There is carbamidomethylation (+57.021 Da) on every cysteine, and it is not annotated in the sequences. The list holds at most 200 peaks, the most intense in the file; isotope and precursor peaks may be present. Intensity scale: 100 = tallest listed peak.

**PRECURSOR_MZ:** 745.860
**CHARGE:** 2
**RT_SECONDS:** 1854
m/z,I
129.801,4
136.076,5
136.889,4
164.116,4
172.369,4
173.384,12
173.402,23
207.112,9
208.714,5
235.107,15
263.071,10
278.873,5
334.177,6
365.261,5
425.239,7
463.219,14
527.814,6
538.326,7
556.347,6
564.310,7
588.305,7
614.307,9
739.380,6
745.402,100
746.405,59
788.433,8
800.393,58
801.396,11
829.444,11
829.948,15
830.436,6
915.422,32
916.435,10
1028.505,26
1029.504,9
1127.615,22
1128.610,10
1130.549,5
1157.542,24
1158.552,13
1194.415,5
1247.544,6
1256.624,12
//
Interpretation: AYVEIDPDNGEIR (confidence 0.99)
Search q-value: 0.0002
From protein: Transcription termination/antitermination protein NusA (nusA, A0A0D8FWS4)
Position in protein: 48-60
Precursor neutral mass: 1489.705 Da
Residues whose order the peaks leave open: A1-Y2, P7-D8, N9-R13
Fragment annotation:
136.076: Y immonium
207.112: a2
235.107: b2
334.177: b3
463.219: b4
588.305: y5
800.393: y7
801.396: y7 isotope
915.422: y8
1028.505: y9
1029.504: y9 isotope
1157.542: y10
1158.552: y10 isotope
1256.624: y11

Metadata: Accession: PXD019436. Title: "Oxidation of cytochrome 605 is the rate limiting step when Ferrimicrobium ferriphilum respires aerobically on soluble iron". Origin (species): Ferrimicrobium acidiphilum DSM 19497. Proteins were subjected to digestion with trypsin. The instrument was Orbitrap Fusion, and the fragmentation method was HCD.